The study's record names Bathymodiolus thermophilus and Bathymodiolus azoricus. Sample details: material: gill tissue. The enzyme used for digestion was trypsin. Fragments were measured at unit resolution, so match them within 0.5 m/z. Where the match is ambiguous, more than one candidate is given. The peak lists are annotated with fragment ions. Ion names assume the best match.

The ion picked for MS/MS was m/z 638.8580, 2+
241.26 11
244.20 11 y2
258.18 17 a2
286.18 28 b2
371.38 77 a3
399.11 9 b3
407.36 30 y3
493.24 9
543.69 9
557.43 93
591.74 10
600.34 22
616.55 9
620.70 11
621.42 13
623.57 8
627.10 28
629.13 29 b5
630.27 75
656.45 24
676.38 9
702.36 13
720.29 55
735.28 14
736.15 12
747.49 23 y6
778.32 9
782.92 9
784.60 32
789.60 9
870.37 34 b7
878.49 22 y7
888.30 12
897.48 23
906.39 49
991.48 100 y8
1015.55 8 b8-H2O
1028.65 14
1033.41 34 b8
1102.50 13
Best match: WVLMVQLYPK
Confidence: 99%
Monoisotopic mass: 1275.7050 Da
Precursor error: -2.7 ppm
Cleavages seen: 6 of 9
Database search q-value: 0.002
Order taken from the database: W1-V2, Q6-L7, P9-K10